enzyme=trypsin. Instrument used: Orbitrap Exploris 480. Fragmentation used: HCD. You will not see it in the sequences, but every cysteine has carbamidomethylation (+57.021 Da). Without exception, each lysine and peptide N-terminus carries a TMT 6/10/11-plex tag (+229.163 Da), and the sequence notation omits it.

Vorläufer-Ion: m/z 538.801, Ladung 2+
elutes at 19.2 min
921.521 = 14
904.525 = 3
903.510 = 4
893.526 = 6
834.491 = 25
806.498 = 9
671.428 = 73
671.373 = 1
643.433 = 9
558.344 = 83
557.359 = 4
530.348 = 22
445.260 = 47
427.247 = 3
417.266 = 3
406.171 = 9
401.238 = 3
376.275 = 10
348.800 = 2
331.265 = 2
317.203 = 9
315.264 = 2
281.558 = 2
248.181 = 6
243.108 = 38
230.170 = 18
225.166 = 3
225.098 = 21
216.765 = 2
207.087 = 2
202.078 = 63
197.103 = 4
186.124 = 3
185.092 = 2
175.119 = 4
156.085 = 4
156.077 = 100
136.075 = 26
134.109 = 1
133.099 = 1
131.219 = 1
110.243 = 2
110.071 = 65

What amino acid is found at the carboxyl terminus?
The residue is histidine (H).

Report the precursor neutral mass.
Take the m/z, subtract 1.00728, multiply what remains by 2, and you get 1075.587 Da.

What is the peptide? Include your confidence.
SQIIYSH [near certain, 99%]

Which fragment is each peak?
Imm-H at 110.071 | Imm-Y at 136.075 | y(1)+ at 156.077 | y(2)-H2O+ at 225.098 | intact tag at 230.170 | y(2)+ at 243.108 | b(1)+ at 317.203 | y(3)+ at 406.171 | a(2)+ at 417.266 | b(2)-H2O+ at 427.247 | b(2)+ at 445.260 | a(3)+ at 530.348 | b(3)+ at 558.344 | a(4)+ at 643.433 | b(4)+ at 671.428 | a(5)+ at 806.498 | b(5)+ at 834.491 | a(6)+ at 893.526 | b(6)-H2O+ at 903.510 | b(6)+ at 921.521

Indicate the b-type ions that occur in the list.
b1, b2, b3, b4, b5 and b6.

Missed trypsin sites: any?
Missed sites: 0.

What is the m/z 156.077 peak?
The peak at m/z 156.077 belongs to y(1)+, i.e. the last residue (H), charge 1+.

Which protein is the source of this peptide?
Glycosyltransferase (EU348_16715, A0A411DQY0, Chryseobacterium indologenes), residues 53 to 59.